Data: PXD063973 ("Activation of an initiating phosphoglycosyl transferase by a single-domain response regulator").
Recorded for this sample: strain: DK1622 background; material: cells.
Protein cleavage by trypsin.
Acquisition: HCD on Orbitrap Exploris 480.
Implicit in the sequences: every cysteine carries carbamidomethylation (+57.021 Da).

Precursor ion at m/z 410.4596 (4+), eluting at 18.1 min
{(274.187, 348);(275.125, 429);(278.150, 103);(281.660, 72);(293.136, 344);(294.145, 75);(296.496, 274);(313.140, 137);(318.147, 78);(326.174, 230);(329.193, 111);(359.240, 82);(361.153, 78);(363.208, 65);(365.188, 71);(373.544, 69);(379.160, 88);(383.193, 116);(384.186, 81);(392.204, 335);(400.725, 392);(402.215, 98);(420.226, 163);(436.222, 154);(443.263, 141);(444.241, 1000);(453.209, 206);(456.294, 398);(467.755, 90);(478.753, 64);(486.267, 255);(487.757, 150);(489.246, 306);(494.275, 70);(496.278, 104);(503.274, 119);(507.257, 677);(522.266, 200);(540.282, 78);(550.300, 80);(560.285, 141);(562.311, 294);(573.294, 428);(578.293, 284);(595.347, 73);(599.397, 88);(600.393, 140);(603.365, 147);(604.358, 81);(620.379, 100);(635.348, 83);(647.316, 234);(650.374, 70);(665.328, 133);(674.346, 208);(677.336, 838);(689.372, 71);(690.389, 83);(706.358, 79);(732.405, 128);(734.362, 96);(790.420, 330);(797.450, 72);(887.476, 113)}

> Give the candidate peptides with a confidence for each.
KAYGSASSPIDGLVHH, 0.99

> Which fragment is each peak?
275.13 y2-H2O | 281.66 y5++ | 293.14 y2 | 296.50 y8+++ | 326.17 int PID | 363.21 b3 | 379.16 int AYGS | 383.19 int PIDG | 392.20 y3 | 402.22 b4-H2O | 420.23 b4 | 444.24 y8++ | 478.75 y9-H2O++ | 487.76 y9++ | 489.25 b5-H2O | 496.28 int PIDGL | 507.26 b5 | 522.27 y10-H2O++ | 550.30 a6 | 560.29 b6-H2O | 562.31 y5 | 578.29 b6 | 595.35 int PIDGLV | 647.32 b7-H2O | 665.33 b7 | 677.34 y6 | 790.42 y7 | 887.48 y8

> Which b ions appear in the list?
b3, b4, b5, b6 and b7.